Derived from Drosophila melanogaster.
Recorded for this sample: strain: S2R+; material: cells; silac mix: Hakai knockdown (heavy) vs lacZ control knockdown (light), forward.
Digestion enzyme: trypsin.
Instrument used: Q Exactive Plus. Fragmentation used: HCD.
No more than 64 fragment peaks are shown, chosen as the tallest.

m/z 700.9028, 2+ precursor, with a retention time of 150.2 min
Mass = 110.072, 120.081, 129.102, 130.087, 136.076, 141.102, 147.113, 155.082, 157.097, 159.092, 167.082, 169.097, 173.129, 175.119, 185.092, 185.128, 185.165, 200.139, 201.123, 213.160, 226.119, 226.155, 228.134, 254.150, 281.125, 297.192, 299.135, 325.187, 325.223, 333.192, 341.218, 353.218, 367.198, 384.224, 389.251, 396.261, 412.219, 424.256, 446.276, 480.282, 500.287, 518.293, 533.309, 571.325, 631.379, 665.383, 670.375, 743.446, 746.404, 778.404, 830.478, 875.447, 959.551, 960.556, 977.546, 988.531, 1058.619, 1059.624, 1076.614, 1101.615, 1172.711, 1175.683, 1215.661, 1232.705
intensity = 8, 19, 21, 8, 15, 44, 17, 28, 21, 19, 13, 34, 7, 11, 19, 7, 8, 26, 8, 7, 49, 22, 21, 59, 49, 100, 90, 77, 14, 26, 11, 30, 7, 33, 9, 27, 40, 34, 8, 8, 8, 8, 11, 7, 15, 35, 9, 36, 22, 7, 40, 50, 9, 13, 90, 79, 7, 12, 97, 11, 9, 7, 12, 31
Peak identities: 147.113: y1 +K | 333.192: y2 +W | 446.276: y3 +L | 533.309: y4 +S | 743.446: y6 +PL | 830.478: y7 +S | 977.546: y8 +F | 1076.614: y9 +V | 1175.683: y10 +V | 1232.705: y11 +G | 665.383: y12++ +P | 169.097: b2 +AP | 226.119: b3 +G | 325.187: b4 +V | 424.256: b5 +V | 571.325: b6 +F | 129.102: y1-H2O | 130.087: y1-NH3 | 141.102: a2 | 297.192: a4 | 396.261: a5 | 155.082: int. PG | 157.097: int. GV | 167.082: int. SP-H2O | 173.129: int. LS-CO | 185.092: int. SP | 201.123: int. LS | 254.150: int. PGV | 353.218: int. PGVV | 500.287: int. LSLW | 120.081: immonium F | 159.092: immonium W
Top candidate: APGVVFSPLSLWK
Conf.: firm
Also possible: none found
Calculated monoisotopic mass: 1399.7864 Da
Intensity explained: 61%
Backbone bonds with an ion: 11 of 12
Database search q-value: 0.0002
From protein: Uncharacterized protein, isoform C (Dmel\CG9784, M9PHS8)
Protein positions: 349-361
Measured neutral mass: 1399.791 Da
Residues whose order the peaks leave open: P8-L9